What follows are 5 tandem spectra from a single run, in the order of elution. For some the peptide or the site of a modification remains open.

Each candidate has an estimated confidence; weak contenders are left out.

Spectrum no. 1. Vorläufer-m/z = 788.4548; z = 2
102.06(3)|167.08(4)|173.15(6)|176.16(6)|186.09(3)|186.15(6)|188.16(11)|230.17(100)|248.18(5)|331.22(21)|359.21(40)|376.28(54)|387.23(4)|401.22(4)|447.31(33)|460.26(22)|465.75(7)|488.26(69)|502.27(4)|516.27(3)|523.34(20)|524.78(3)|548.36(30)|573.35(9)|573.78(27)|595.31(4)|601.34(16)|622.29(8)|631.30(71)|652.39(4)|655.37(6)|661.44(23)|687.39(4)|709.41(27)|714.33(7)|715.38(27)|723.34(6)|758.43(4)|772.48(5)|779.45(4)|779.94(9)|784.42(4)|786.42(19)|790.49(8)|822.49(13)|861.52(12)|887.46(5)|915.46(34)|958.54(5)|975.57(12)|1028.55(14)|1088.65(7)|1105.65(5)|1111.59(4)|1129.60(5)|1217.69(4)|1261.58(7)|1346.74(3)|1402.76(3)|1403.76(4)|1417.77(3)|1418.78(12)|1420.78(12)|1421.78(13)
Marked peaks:
mz,ion
376.28,y1+ +K[+229.1629]
447.31,y2+ +A
548.36,y3+ +T
661.44,y4+ +L
790.49,y5+ +E
861.52,y6+ +A
975.57,y7+ +N
1088.65,y8+ +I
1217.69,y9+ +E
359.21,b1+ +[+229.1629]-E
488.26,b2+ +E
601.34,b3+ +I
715.38,b4+ +N
786.42,b5+ +A
915.46,b6+ +E
1028.55,b7+ +L
1129.60,b8+ +T
772.48,y5-H2O+
958.54,y7-NH3+
1111.59,b8-H2O+
331.22,a1+
460.26,a2+
573.35,a3+
687.39,a4+
758.43,a5+
779.45,p-H2O++
779.94,p-NH3++
186.09,NA internal
102.06,immonium E
230.17,intact tag
Suggested sequence: [+229.1629]-EEINAELTAK[+229.1629]
P(correct): 0.99
Calculated mass: 1574.8921 Da

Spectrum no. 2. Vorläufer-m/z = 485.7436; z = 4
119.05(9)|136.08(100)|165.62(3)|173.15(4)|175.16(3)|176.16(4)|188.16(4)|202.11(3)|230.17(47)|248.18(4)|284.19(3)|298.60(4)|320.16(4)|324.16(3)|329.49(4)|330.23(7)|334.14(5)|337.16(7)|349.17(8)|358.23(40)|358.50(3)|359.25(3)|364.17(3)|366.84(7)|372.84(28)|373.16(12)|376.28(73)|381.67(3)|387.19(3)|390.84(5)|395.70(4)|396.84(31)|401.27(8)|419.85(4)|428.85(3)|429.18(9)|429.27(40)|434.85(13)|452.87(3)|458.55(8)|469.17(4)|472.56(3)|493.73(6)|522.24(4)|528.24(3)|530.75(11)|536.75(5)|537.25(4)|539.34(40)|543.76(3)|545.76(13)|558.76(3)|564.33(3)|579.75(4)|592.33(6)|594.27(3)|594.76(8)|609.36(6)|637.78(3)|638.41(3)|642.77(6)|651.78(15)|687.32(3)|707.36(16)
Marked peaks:
mz,ion
376.28,y1+ +K[+229.1629]
539.34,y2+ +Y
638.41,y3+ +V
358.23,b1+ +[+229.1629]-Q
429.27,b2+ +A
592.33,b3+ +Y
707.36,b4+ +D
359.25,y1-NH3+
330.23,a1+
401.27,a2+
564.33,a3+
136.08,immonium Y
230.17,intact tag
Suggested sequence: [+229.1629]-QAYDLQSDNVYK[+229.1629] plus a calcium ion in place of two protons (+37.947 Da), site not determined
P(correct): 0.90

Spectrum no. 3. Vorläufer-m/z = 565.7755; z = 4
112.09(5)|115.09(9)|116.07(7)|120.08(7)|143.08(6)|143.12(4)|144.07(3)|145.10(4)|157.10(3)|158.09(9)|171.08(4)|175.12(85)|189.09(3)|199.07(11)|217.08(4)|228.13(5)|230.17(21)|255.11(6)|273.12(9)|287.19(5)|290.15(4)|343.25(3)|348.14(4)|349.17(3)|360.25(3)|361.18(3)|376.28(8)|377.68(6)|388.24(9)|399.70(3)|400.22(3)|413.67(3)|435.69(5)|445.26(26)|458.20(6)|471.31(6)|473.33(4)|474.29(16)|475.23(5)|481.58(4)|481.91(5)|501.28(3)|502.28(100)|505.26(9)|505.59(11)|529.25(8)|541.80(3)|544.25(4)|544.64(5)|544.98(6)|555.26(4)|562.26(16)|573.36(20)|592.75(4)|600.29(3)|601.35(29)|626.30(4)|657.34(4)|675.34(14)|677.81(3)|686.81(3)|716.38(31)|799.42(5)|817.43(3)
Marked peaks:
mz,ion
175.12,y1+ +R
290.15,y2+ +D
361.18,y3+ +A
475.23,y4+ +N
562.26,y5+ +S
675.34,y6+ +I
686.81,y13++
287.19,b1+ +[+229.1629]-G
388.24,b2+ +T
445.26,b3+ +G
502.28,b4+ +G
601.35,b5+ +V
716.38,b6+ +D
817.43,b7+ +T
158.09,y1-NH3+
273.12,y2-NH3+
458.20,y4-NH3+
544.25,y5-H2O+
657.34,y6-H2O+
592.75,y11-H2O++
677.81,y13-H2O++
799.42,b7-H2O+
360.25,a2+
474.29,a4+
573.36,a5+
115.09,AA-CO internal
143.08,AA internal
157.10,GV internal
189.09,DT-CO internal
199.07,DT-H2O internal
217.08,DT internal
228.13,AVG internal
112.09,immonium R-NH3
120.08,immonium F
230.17,intact tag
Suggested sequence: [+229.1629]-GTGGVDTAAVGAVFDISNADR with a potassium ion in place of a proton (+37.956 Da) (unlocalised)
P(correct): 0.90

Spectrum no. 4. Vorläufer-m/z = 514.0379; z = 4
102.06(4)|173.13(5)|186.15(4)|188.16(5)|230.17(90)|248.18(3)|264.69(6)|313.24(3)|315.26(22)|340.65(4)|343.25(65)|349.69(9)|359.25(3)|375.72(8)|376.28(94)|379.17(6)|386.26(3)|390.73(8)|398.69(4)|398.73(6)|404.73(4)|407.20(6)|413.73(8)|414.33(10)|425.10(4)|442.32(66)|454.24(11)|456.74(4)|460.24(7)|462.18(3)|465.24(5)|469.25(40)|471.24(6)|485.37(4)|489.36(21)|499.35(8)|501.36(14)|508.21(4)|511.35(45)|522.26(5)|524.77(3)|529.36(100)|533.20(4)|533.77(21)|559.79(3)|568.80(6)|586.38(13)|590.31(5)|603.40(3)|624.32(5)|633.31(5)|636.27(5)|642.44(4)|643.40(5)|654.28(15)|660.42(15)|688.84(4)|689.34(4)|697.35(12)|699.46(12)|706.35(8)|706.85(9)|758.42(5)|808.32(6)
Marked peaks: no assignments
Suggested sequence: none found

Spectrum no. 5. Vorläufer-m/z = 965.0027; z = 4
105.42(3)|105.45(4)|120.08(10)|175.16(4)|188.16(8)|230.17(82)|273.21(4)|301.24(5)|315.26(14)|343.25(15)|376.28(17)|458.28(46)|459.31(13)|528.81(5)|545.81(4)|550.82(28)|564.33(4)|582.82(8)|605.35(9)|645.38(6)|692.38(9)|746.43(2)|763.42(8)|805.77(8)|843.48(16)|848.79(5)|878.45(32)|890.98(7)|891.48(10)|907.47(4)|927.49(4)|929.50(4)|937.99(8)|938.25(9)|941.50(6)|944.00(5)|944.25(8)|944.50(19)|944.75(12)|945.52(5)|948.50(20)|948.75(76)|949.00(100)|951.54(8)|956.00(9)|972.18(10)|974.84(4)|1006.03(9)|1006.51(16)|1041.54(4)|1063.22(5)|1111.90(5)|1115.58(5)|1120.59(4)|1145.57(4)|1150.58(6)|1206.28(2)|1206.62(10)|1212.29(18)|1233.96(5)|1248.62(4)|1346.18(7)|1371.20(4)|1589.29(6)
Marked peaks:
mz,ion
376.28,y1+ +K[+229.1629]
907.47,y6+
582.82,y8++ +RT
343.25,b1+ +[+229.1629]-I
458.28,b2+ +D
605.35,b3+ +F
692.38,b4+ +S
763.42,b5+ +A
878.45,b6+ +D
1006.51,b7+ +Q
1248.62,b9+ +IE
941.50,b12++ +EFK[+229.1629]
1006.03,b13++ +E
1041.54,b14++ +A
1346.18,b19++
459.31,y2-CH4SO+
645.38,y4-CH4SO+
746.43,y5-CH4SO+
843.48,y6-CH4SO+
550.82,y8-CH4SO++
1206.62,b17-NH3++
315.26,a1+
948.50,p-CH4SO++++
120.08,immonium F
230.17,intact tag
948.75,p-CH4SO++++ iso1
949.00,p-CH4SO++++ iso2
Suggested sequence: [+229.1629]-IDFSADQIEEFK[+229.1629]EAFSLFDRTPTGEM[+15.9949]K[+229.1629] selected as M+2
P(correct): 0.90
Also possible: [+229.1629]-IDFSADQIEEFK[+229.1629]EAFSLFDRTP[+15.9949]TGEMK[+229.1629] selected as M+2 (confidence 0.10)
Calculated mass: 3853.9693 Da

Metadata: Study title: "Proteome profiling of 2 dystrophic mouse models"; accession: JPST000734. Biological source: Mus musculus. Conditions of this sample: strain: C57BL/6 background; material: tibialis anterior muscle; health: mixed: healthy and Duchenne muscular dystrophy models; time: 16 weeks of age; multiplexed genotypes: wild type, mdx, mdx52 (3 mice each); fraction: IEF fraction 29. The proteins had been digested by trypsin. Mass spectrometer Q Exactive, fragmentation HCD.